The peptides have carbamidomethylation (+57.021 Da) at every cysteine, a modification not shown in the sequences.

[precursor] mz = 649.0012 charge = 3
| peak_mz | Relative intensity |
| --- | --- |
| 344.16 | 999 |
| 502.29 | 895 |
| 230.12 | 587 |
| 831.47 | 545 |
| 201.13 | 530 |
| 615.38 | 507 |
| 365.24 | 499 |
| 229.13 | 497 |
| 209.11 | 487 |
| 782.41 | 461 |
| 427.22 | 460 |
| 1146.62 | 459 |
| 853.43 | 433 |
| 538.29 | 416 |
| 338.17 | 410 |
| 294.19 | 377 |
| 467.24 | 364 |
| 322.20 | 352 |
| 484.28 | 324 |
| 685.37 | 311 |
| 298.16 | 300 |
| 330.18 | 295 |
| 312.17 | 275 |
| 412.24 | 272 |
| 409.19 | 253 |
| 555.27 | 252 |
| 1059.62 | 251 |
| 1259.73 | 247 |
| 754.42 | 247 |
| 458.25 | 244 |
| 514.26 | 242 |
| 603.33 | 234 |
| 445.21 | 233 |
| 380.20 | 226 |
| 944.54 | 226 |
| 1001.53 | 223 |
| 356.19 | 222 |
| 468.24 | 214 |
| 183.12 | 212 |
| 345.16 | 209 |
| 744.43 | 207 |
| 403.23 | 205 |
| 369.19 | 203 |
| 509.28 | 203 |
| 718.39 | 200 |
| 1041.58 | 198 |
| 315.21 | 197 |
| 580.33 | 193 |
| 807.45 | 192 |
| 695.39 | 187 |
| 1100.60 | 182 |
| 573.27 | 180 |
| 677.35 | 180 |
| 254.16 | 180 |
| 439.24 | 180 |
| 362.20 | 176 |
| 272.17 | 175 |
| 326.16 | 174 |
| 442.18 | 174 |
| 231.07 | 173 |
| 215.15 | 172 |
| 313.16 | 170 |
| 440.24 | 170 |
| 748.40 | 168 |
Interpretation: IDDLTGALSS(+27.99)LSELHAFK (likely); alternatively IDDLTGALS(+27.99)SLSELHAFK (long shot)
The fragments leave the site open.
Species: Sparus aurata
Annotation (top candidate):
  344.16 b3
  502.29 y4
  831.47 y7
  201.13 a2
  615.38 y5
  365.24 y3
  229.13 b2
  1146.62 y10
  294.19 y2
  484.28 y4-H2O
  1059.62 y9
  1259.73 y11
  944.54 y8
  1001.53 b10
  183.12 y3++
  744.43 y6
  1041.58 y9-H2O
  439.24 b4-H2O
  326.16 b3-H2O

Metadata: The sample was prepared from Sparus aurata. The sample: material: liver (pool of three fish); time: t2 (end of 4-week cold maintenance at 11 °C); medium: experimental feed formulation; setting: recirculating aquaculture system tanks; extract: urea/thiourea/CHAPS protein extract, filter-aided tryptic digest. The digest was prepared with trypsin. Spectrometer: Q-Tof Ultima. Low-resolution MS/MS; allow 0.5 m/z on fragment masses.